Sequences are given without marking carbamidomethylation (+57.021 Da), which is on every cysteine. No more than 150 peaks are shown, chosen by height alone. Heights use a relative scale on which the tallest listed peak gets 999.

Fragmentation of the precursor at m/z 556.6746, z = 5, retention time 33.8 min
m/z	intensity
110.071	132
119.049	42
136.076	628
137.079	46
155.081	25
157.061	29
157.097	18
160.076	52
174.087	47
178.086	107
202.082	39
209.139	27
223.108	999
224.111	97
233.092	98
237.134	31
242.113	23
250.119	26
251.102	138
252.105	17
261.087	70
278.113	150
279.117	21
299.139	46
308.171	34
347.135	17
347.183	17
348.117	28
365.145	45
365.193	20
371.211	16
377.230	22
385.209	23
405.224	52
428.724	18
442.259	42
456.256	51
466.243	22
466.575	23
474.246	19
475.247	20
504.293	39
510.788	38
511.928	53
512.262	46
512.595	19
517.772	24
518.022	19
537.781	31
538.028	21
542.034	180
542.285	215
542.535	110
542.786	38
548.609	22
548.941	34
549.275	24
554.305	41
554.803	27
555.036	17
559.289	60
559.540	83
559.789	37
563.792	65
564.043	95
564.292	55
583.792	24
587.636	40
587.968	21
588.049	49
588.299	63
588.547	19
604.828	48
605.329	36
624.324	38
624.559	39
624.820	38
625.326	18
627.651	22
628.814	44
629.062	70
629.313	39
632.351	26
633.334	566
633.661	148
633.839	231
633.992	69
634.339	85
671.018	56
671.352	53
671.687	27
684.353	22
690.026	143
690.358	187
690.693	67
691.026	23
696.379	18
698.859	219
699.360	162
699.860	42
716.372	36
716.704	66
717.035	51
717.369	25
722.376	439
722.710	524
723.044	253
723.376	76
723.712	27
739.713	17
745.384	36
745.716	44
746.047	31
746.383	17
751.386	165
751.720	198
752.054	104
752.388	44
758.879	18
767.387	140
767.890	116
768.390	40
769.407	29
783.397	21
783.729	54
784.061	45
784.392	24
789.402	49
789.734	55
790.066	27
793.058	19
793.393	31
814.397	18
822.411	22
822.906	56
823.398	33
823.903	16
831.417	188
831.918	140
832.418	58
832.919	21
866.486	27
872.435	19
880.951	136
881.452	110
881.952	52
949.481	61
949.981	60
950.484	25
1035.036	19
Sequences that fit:
1. SYYNSPGLHVQHMGTSHGITRPSPR (99%)
PTMs: none
Precursor error: -1.5 ppm
Share of listed intensity explained: 74%
Backbone bonds with an ion: 17 of 24
Protein: Coiled-coil domain-containing protein 6 (CCDC6, Q16204)
Location: 391-415
Stretches of unproven order: S1-Y2, G18-R21, P22-R25
Fragment matches:
mz,ion
110.071,H immonium
136.076,Y immonium
137.079,Y immonium isotope
155.081,int(PG)
174.087,int(NS-CO)
202.082,int(NS)
209.139,int(HV-CO)
223.108,a2
224.111,a2 isotope
233.092,b2-H2O
237.134,int(HV)
242.113,int(SPG)
250.119,int(YN-CO)
251.102,b2
252.105,b2 isotope
278.113,int(YN)
279.117,int(YN) isotope
308.171,int(GLH)
347.135,int(YNS-H2O)
365.145,int(YNS)
365.193,int(HVQ)
405.224,int(PGLH)
442.259,y8(2+)
456.256,y4
466.243,y13(3+)
466.575,y13(3+) isotope
504.293,int(PGLHV)
510.788,y9(2+)
511.928,y14(3+)
512.262,y14(3+) isotope
512.595,y14(3+) 2nd isotope
554.305,y10(2+)
554.803,y10(2+) isotope
587.636,y16(3+)
587.968,y16(3+) isotope
604.828,y11(2+)
605.329,y11(2+) isotope
624.820,y12-NH3(2+)
625.326,y12-NH3(2+) isotope
632.351,int(PGLHVQ)
633.334,y12(2+)
633.839,y12(2+) isotope
634.339,y12(2+) 2nd isotope
671.018,y18(3+)
671.352,y18(3+) isotope
671.687,y18(3+) 2nd isotope
690.026,y19(3+)
690.358,y19(3+) isotope
690.693,y19(3+) 2nd isotope
691.026,y19(3+) 3rd isotope
696.379,y6-NH3
698.859,y13(2+)
699.360,y13(2+) isotope
699.860,y13(2+) 2nd isotope
722.376,y20(3+)
722.710,y20(3+) isotope
723.044,y20(3+) 2nd isotope
723.376,y20(3+) 3rd isotope
751.386,y21(3+)
751.720,y21(3+) isotope
752.054,y21(3+) 2nd isotope
752.388,y21(3+) 3rd isotope
758.879,y14-NH3(2+)
767.387,y14(2+)
767.890,y14(2+) isotope
768.390,y14(2+) 2nd isotope
789.402,y22(3+)
789.734,y22(3+) isotope
790.066,y22(3+) 2nd isotope
822.411,y15-H2O(2+)
822.906,y15-NH3(2+)
831.417,y15(2+)
831.918,y15(2+) isotope
832.418,y15(2+) 2nd isotope
832.919,y15(2+) 3rd isotope
866.486,y8-NH3
872.435,y16-NH3(2+)
880.951,y16(2+)
881.452,y16(2+) isotope
881.952,y16(2+) 2nd isotope
949.481,y17(2+)
949.981,y17(2+) isotope
950.484,y17(2+) 2nd isotope

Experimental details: Sample organism: Homo sapiens. Frag. method: HCD.